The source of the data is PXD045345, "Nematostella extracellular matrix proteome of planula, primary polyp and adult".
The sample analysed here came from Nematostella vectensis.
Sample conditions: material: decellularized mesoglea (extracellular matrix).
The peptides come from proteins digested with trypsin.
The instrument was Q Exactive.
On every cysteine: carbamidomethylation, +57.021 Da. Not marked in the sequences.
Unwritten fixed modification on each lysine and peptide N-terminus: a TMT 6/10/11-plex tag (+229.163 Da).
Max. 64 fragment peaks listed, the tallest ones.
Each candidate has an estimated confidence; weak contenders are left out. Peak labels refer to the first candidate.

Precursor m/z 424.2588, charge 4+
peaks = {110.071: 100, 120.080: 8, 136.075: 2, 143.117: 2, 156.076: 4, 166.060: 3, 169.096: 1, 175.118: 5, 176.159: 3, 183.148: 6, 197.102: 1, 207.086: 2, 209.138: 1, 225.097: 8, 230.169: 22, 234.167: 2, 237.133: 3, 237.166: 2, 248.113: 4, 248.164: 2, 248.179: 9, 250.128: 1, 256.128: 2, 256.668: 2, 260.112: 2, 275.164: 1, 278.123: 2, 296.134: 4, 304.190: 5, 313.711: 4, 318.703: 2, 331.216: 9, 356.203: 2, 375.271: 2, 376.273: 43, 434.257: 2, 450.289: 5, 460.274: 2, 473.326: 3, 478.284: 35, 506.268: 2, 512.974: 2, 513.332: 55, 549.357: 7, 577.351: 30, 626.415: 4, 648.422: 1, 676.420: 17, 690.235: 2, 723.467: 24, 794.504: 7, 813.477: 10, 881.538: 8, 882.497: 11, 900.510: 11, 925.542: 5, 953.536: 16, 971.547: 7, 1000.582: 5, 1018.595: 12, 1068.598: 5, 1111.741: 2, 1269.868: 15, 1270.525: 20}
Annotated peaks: 376.27 is y1 +K | 513.33 is y2 +H | 626.42 is y3 +L | 313.71 is y3(2+) | 723.47 is y4 +P | 794.50 is y5 +A | 881.54 is y6 +S | 1018.60 is y7 +H | 331.22 is b1 +T | 478.28 is b2 +F | 577.35 is b3 +V | 676.42 is b4 +V | 813.48 is b5 +H | 900.51 is b6 +S | 971.55 is b7 +A | 1068.60 is b8 +P | 1000.58 is y7-H2O | 460.27 is b2-H2O | 882.50 is b6-H2O | 953.54 is b7-H2O | 450.29 is a2 | 549.36 is a3 | 648.42 is a4 | 169.10 is int(AP) | 197.10 is int(HS-CO) | 207.09 is int(HS-H2O) | 209.14 is int(VH-CO) | 225.10 is int(HS) | 237.13 is int(VH) | 256.13 is int(SAP) | 278.12 is int(HSA-H2O) | 296.13 is int(HSA) | 110.07 is imm(H) | 120.08 is imm(F) | 230.17 is whole tag
Top candidate: TFVVHSAPLHK (very strong)
Modifications: only the fixed ones | Precursor mass error: -1.2 ppm | Matched intensity: 81% | Organism: Nematostella vectensis